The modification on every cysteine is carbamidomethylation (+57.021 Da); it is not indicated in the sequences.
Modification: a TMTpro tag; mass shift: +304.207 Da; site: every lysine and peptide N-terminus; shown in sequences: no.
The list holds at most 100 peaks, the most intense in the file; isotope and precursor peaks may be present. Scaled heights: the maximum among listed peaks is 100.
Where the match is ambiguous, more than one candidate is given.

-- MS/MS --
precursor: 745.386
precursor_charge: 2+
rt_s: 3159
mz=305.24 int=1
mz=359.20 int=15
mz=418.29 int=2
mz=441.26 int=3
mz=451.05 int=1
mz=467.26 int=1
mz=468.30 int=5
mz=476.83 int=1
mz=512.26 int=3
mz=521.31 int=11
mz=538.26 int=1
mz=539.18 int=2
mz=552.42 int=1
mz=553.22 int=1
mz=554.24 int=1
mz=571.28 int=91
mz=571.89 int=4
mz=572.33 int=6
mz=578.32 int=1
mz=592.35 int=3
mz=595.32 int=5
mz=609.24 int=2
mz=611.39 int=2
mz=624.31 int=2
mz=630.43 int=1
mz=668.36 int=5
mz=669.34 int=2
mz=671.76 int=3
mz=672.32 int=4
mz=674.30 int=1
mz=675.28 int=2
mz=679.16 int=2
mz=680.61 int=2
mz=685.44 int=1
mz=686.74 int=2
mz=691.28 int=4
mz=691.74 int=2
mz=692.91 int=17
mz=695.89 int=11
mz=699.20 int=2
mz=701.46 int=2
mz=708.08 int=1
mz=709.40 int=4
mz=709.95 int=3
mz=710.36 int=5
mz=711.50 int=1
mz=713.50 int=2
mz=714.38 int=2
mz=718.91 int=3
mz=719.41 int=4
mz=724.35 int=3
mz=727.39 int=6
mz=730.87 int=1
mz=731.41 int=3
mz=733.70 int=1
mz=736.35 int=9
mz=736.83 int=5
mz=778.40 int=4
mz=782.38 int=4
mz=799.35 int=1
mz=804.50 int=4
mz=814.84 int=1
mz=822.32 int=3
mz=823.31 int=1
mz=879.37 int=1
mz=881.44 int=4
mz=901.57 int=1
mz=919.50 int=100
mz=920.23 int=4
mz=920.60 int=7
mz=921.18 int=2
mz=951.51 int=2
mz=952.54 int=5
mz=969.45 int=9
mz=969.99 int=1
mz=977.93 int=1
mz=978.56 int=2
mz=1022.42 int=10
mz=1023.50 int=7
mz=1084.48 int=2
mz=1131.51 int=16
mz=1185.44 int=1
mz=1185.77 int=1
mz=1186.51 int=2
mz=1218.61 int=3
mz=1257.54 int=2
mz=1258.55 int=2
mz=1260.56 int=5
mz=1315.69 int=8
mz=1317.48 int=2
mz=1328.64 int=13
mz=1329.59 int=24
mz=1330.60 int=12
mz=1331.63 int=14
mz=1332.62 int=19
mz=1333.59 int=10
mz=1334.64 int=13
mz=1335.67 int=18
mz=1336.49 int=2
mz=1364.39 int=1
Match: YAENVAAYER
P(correct): 0.90
Modifications: only the fixed ones; Chemical formula: C60[13C]7H101N15[15N]2O21; Theoretical neutral mass: 1488.7533 Da; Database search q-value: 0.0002; Source protein: Tetratricopeptide repeat protein (KY5_5618c, A0A291QGJ7); Organism: Streptomyces formicae; Order not fixed by the main ion series: A7-Y8
Peaks accounted for:
b1: 468.30
b2-H2O: 521.31
y5-NH3: 592.35
b3: 668.36
b3 M+1: 669.34
y6-NH3: 691.28
precursor-H2O^2+: 736.35
b4: 782.38
y7-H2O: 804.50
y7: 822.32
y7 M+1: 823.31
b5: 881.44
y8: 951.51
b6: 952.54
y9: 1022.42
b8: 1186.51
b9: 1315.69

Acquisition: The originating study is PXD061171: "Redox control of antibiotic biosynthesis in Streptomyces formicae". The sample was taken from Streptomyces formicae. Recorded for this sample: material: whole-cell biomass; medium: SFM agar; time: 5 days growth. The peptides come from proteins digested with trypsin. MS instrument: Orbitrap Eclipse | fragmentation: CID. Fragment m/z values are accurate only to about 0.5.